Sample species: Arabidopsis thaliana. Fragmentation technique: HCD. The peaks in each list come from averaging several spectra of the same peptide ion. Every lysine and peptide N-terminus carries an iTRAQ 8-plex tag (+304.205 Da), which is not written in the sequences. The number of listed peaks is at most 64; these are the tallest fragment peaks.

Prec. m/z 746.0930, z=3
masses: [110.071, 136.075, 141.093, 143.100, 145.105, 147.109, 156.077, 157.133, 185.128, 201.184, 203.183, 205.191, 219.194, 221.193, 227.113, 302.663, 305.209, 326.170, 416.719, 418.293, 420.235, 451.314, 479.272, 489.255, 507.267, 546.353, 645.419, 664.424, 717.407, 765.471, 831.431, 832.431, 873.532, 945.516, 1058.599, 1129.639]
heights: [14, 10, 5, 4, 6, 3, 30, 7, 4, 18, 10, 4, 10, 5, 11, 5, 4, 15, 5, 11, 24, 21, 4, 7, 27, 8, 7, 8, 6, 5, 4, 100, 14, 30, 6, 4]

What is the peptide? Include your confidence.
DSPLDIIAINDTGGVK (confidence 99%)

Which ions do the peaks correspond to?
[(832.431, "b5"), (945.516, "b6"), (507.267, "b2"), (420.235, "b1"), (451.314, "y1"), (326.170, "internal-PLD"), (664.424, "y4"), (489.255, "b2-H2O"), (157.133, "internal-IA-CO"), (717.407, "b4"), (1058.599, "b7"), (765.471, "y5"), (305.209, "cleaved tag"), (1129.639, "b8"), (185.128, "internal-IA"), (479.272, "a2")]

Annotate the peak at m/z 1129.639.
The ion at m/z 1129.639 is b8, corresponding to the first 8 residues (DSPLDIIA), charge 1+.

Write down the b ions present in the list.
b1, b2, b4, b5, b6, b7 and b8.